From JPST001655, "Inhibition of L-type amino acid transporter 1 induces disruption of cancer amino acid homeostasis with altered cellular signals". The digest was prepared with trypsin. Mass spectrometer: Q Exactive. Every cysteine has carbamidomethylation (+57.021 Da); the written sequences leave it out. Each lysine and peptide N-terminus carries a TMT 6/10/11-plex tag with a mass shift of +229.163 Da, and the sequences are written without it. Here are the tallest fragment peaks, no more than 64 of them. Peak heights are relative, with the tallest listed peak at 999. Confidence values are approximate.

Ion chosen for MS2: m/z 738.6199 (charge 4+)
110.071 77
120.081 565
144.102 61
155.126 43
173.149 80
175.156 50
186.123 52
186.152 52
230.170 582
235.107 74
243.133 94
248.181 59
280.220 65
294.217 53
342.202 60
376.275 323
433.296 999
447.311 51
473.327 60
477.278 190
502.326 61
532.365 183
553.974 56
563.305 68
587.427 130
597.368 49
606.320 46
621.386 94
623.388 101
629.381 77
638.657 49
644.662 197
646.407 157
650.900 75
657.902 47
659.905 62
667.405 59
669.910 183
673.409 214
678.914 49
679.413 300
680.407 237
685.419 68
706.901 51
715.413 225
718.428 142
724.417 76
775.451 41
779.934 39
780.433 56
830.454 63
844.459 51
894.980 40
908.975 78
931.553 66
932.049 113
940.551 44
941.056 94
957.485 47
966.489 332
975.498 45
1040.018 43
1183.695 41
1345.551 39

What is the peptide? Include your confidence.
KPYRIES[Phospho]DEEEDFENVGK
How sure: firm

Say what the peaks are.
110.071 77 unassigned
120.081 565 immonium F
144.102 61 unassigned
155.126 43 unassigned
173.149 80 unassigned
175.156 50 unassigned
186.123 52 unassigned
186.152 52 unassigned
230.170 582 tag ion
235.107 74 unassigned
243.133 94 internal IE
248.181 59 unassigned
280.220 65 unassigned
294.217 53 b1++
342.202 60 unassigned
376.275 323 y1
433.296 999 y2
447.311 51 unassigned
473.327 60 unassigned
477.278 190 unassigned
502.326 61 b4++
532.365 183 y3
553.974 56 unassigned
563.305 68 unassigned
587.427 130 b1
597.368 49 unassigned
606.320 46 unassigned
621.386 94 unassigned
623.388 101 b6++
629.381 77 y4-NH3
638.657 49 unassigned
644.662 197 unassigned
646.407 157 y4
650.900 75 unassigned
657.902 47 b7-H3PO4++
659.905 62 unassigned
667.405 59 unassigned
669.910 183 unassigned
673.409 214 unassigned
678.914 49 unassigned
679.413 300 unassigned
680.407 237 unassigned
685.419 68 unassigned
706.901 51 unassigned
715.413 225 b8-H3PO4++
718.428 142 unassigned
724.417 76 unassigned
775.451 41 y5
779.934 39 b9-H3PO4++
780.433 56 b9-H3PO4++ 13C
830.454 63 unassigned
844.459 51 b10-H3PO4++
894.980 40 unassigned
908.975 78 b11-H3PO4++
931.553 66 unassigned
932.049 113 unassigned
940.551 44 unassigned
941.056 94 unassigned
957.485 47 unassigned
966.489 332 b12-H3PO4++
975.498 45 unassigned
1040.018 43 b13-H3PO4++
1183.695 41 unassigned
1345.551 39 unassigned

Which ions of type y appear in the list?
y1, y2, y3, y4 and y5.

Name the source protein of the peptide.
Remodeling and spacing factor 1 (RSF1, Q96T23), residues 1339 to 1356.

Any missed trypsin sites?
Total missed: 1 (after R4).